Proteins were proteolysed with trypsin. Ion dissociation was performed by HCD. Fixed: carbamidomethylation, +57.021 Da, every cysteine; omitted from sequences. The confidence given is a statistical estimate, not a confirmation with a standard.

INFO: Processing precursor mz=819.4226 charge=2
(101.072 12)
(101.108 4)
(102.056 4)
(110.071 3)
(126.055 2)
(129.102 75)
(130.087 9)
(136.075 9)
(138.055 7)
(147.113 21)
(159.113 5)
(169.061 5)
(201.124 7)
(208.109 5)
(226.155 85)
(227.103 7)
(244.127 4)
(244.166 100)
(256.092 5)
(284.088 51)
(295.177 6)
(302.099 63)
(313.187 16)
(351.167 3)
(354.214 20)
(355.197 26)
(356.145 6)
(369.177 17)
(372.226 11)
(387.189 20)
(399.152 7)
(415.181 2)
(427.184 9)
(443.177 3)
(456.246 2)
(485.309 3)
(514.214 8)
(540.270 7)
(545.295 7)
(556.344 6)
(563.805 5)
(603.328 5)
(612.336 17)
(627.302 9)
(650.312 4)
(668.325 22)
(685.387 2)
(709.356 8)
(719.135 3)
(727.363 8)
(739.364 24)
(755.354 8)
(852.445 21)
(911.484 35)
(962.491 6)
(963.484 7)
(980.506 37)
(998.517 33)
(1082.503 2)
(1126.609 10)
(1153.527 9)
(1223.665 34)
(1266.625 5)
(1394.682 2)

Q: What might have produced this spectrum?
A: EGDIPKSPEEAIQPK
Match probability: 99%
Competing matches: nothing close

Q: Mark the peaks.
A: Imm-Q = 101.072 | Imm-K = 101.108 | a1 = 102.056 | y1-H2O = 129.102 | y1-NH3 = 130.087 | y1 = 147.113 | b2-H2O = 169.061 | y2-H2O = 226.155 | int. PE = 227.103 | y2 = 244.166 | b3-H2O = 284.088 | int. PKS-H2O = 295.177 | b3 = 302.099 | int. PKS = 313.187 | y3-H2O = 354.214 | y3-NH3 = 355.197 | int. PEE = 356.145 | y3 = 372.226 | a4 = 387.189 | b4 = 415.181 | int. PEEA = 427.184 | int. SPEE = 443.177 | y8^2 = 456.246 | y4 = 485.309 | int. PEEAI = 540.270 | y5 = 556.344 | y10^2 = 563.805 | y11-H2O^2 = 603.328 | y11^2 = 612.336 | int. PKSPEE = 668.325 | y6 = 685.387 | b7-H2O = 709.356 | b7 = 727.363 | y8 = 911.484 | y9-H2O = 980.506 | y9 = 998.517 | b10 = 1082.503 | y10 = 1126.609 | y11 = 1223.665 | b12 = 1266.625 | b13 = 1394.682

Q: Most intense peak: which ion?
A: m/z: 244.166 | Ion: y2 | Description: the last 2 residues (PK), charge 1+